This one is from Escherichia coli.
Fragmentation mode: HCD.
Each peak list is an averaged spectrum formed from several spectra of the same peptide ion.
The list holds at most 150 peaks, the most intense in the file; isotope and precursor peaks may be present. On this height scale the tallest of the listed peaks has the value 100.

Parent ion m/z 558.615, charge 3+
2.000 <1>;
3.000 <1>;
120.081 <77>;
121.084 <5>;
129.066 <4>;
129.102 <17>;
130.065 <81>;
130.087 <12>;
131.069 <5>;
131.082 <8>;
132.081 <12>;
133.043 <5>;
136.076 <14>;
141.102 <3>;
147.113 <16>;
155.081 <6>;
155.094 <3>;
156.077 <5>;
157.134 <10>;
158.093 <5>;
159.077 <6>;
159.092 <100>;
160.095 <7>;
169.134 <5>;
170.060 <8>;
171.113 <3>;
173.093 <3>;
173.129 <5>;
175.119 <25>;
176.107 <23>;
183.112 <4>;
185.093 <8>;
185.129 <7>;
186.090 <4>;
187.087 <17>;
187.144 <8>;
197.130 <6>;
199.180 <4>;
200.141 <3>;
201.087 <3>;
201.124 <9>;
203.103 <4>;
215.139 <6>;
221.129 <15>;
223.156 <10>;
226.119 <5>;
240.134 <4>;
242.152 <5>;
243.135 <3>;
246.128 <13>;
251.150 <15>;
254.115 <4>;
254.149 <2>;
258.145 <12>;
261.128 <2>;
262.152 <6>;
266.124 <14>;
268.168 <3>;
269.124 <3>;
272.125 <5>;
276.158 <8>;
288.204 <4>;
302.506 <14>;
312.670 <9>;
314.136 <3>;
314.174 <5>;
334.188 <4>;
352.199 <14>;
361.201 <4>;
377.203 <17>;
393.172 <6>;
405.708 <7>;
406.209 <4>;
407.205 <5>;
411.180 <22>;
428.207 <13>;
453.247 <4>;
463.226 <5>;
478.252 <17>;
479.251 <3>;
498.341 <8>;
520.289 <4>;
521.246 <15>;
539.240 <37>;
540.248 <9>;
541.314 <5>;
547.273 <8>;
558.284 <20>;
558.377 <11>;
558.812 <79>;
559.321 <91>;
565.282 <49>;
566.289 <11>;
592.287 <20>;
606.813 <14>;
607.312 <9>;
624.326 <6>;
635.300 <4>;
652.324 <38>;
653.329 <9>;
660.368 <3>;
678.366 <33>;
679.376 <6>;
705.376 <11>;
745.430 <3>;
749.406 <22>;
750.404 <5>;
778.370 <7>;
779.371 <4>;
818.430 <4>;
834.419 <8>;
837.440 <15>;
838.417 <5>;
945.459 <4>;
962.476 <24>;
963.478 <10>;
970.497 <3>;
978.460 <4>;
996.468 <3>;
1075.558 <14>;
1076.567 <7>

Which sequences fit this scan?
{"C[Carbamidomethyl]LHQLWSALSTTEK": 0.99}

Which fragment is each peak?
m/z 129.102: y1-H2O
m/z 130.065: y2-NH3++
m/z 130.087: y1-NH3
m/z 131.082: int. SA-CO
m/z 133.043: a1
m/z 147.113: y1
m/z 157.134: int. AL-CO
m/z 159.077: int. SA
m/z 159.092: immonium W
m/z 160.095: immonium W 13C
m/z 173.129: int. LS-CO
m/z 183.112: int. LS-H2O
m/z 185.093: int. TT-H2O
m/z 185.129: int. AL
m/z 201.124: int. LS
m/z 203.103: int. TT
m/z 223.156: int. LH-CO
m/z 242.152: int. QL
m/z 246.128: a2
m/z 251.150: int. LH
m/z 258.145: y2-H2O
m/z 266.124: int. HQ
m/z 276.158: y2
m/z 377.203: y3
m/z 393.172: b3-H2O
m/z 411.180: b3
m/z 463.226: b7++
m/z 478.252: y4
m/z 479.251: y4 13C
m/z 539.240: b4
m/z 540.248: b4 13C
m/z 547.273: y5-H2O
m/z 565.282: y5
m/z 566.289: y5 13C
m/z 624.326: a5
m/z 635.300: b5-NH3
m/z 652.324: b5
m/z 653.329: b5 13C
m/z 678.366: y6
m/z 679.376: y6 13C
m/z 749.406: y7
m/z 750.404: y7 13C
m/z 818.430: y8-H2O
m/z 978.460: b8-H2O
m/z 996.468: b8

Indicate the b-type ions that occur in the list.
b3, b4, b5, b7 and b8.

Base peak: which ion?
At m/z 159.092: immonium W, corresponding to the immonium ion of tryptophan.

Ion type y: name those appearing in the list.
y1, y2, y3, y4, y5, y6 and y7.